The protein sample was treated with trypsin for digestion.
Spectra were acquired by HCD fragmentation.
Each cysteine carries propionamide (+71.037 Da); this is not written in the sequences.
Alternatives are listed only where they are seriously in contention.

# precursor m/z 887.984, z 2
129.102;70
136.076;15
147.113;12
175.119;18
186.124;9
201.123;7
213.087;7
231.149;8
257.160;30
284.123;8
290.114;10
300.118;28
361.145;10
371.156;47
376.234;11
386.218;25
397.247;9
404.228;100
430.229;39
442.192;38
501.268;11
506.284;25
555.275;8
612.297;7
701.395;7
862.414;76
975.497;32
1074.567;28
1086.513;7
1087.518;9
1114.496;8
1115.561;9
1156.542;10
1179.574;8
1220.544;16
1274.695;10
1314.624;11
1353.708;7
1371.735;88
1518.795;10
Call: AGKFPTVVLPSEDLSSK
Confidence in the match: strong, 90%
Modifications: none | Formula: C80H131N19O26 | Calculated mass: 1773.9513 Da | Explained intensity: 57% | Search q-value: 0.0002 | From protein: Ribosomal protein (PANT1444_LOCUS17041, A0A7S0F5E8) | Position in protein: 143-159 | Neutral mass: 1773.953 Da
Peak assignments: 129.102 [y1-H2O] | 147.113 [y1] | 186.124 [internal-GK] | 201.123 [internal-TV] | 257.160 [b3] | 376.234 [a4] | 386.218 [b4-H2O] | 404.228 [b4] | 701.395 [b7] | 862.414 [y8] | 975.497 [y9] | 1074.567 [y10] | 1371.735 [y13] | 1518.795 [y14]